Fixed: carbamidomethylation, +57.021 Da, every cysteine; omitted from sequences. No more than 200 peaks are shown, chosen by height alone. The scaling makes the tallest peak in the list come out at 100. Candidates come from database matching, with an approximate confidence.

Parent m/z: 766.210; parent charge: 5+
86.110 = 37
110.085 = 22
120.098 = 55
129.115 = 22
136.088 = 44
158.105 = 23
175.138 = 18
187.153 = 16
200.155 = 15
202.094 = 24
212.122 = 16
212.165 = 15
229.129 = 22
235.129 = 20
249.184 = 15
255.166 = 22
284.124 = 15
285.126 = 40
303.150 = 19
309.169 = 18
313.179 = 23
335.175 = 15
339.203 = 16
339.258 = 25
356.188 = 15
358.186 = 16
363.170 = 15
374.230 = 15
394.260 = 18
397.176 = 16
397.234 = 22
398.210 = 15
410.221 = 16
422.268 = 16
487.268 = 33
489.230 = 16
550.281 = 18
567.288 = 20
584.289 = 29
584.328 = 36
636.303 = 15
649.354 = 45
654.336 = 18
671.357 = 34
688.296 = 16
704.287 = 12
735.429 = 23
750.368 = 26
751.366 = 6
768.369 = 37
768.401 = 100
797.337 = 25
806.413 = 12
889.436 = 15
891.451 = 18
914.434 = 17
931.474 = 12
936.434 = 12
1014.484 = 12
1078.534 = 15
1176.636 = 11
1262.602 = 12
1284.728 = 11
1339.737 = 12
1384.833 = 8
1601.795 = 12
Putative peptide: SNTLYAQLQPLKPALDPPNIQVYLAFYPSPSQPR
Reliability: about even
Fragment assignments: y7 768.401; b3-H2O 285.126; y5 584.328; y6 671.357; y4 487.268; y7-H2O 750.368; immonium R 129.115; y4-H2O^2+ 235.129; y5-NH3 567.288; y6-NH3 654.336; b8 891.451; y8-NH3 914.434; int(LQP) 339.203; b4-H2O 398.210; int(YAQ) 363.170; y9 1078.534; b24^2+ 1339.737; y8 931.474; y7-H2O isotope 751.366

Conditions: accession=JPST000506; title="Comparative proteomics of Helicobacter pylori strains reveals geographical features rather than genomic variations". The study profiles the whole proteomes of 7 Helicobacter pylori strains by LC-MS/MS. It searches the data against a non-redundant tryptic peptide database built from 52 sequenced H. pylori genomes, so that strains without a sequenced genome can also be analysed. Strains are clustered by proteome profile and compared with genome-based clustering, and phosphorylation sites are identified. Recorded for this sample: organism: Helicobacter pylori. Protein digestion was performed with trypsin.